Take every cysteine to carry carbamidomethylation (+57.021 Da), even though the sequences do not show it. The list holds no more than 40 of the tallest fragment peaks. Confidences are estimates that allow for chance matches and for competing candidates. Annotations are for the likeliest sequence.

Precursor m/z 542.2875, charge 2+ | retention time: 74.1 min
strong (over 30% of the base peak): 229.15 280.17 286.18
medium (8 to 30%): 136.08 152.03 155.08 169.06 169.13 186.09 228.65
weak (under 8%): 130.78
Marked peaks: y2 at 229.15, y3 at 286.18, b2 at 186.09, b2-NH3 at 169.06, GP internal at 155.08
Leading candidate: GQSDPVTIGPL [likely]

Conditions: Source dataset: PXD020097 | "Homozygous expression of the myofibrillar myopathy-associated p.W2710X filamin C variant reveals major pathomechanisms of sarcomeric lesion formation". The sample originates from Mus musculus. Sample conditions: material: soleus muscle fiber sarcoplasm, laser-microdissected; extract: tryptic digest. enzyme=trypsin. Acquired on Q Exactive.